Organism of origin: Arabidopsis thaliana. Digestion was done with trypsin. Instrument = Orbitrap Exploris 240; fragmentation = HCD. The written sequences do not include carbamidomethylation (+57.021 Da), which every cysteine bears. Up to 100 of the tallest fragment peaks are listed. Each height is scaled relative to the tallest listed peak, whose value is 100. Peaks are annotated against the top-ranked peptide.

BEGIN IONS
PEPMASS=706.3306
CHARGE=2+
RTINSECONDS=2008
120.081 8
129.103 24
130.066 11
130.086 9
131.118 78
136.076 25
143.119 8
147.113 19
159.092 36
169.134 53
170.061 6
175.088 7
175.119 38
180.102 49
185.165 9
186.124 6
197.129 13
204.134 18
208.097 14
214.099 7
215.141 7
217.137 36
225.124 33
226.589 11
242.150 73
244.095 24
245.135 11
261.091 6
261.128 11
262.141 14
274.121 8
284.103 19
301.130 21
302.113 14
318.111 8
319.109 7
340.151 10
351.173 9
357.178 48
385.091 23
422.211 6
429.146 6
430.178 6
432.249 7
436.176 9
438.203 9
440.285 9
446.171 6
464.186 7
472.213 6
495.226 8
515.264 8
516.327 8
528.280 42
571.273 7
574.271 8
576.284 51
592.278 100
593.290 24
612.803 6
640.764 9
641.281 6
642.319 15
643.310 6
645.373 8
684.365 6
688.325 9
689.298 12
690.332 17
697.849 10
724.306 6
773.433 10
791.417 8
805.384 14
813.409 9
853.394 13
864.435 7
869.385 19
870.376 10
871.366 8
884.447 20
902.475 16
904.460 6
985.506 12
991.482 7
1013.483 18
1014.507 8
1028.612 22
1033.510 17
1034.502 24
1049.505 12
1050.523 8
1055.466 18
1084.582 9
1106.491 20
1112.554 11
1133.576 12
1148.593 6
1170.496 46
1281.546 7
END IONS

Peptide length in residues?
12 residues.

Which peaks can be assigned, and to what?
y_1 +K	147.113
y_2 +G	204.134
y_3 +M[+15.9949]	351.173
y_4 +S	438.203
y_5 +G	495.226
y_6 +P	592.278
y_8 +YN	869.385
y_9 +W	1055.466
y_10 +D	1170.496
b_2 +LQ	242.150
b_3 +D	357.178
y_1-H2O	129.103
y_1-NH3	130.086
y_2-H2O	186.124
y_6-CH4SO	528.280
y_6-H2O	574.271
y_7-CH4SO	642.319
y_8-CH4SO	805.384
y_10-CH4SO	1106.491
b_2-NH3	225.124
b_3-NH3	340.151
b_5-NH3	689.298
int PGSM[+15.9949]G	446.171
imm. Y	136.076
imm. W	159.092

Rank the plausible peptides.
LQDWYNPGSM[+15.9949]GK, highly likely, 90%
Probably co-isolated: LM[+15.9949]EYGNM[+15.9949]LVMEQENVKR [z=3] - y_1 175.119, b_2 261.128, y_4 516.327, y_5 645.373, y_6 773.433, y_7 902.475, y_8 1033.510